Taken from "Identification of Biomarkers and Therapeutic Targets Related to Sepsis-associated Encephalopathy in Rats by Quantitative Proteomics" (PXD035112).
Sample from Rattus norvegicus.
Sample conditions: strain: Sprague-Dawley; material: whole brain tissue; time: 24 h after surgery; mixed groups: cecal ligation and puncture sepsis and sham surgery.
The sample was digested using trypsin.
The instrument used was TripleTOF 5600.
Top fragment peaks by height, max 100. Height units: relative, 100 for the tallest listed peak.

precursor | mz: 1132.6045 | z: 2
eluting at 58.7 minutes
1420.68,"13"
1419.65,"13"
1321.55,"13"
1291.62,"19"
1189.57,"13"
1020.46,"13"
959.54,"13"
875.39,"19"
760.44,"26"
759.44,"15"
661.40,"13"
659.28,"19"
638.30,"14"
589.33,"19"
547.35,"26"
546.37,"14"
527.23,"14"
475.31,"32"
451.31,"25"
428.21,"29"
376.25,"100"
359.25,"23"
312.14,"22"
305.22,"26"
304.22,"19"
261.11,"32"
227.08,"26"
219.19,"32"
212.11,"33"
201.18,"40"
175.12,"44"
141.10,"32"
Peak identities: 175.12 y1, 589.33 y5, 759.44 y7, 1189.57 y11, 1419.65 y13, 376.25 b1
Proposed sequence: (itraq8)-AVADALETGEEDAVTEALR
Probability: 90%
Monoisotopic mass: 2263.1486 Da | Mass error: +20.2 ppm | Explained intensity: 26% | Backbone bonds with an ion: 6 of 18 | Protein match: Chaperone Ric-8A (Ric8a, Q80ZG1) | Species: Rattus norvegicus | Stretches of unproven order: V2-L6, E7-T8, G9-D12, A13-V14, T15-L18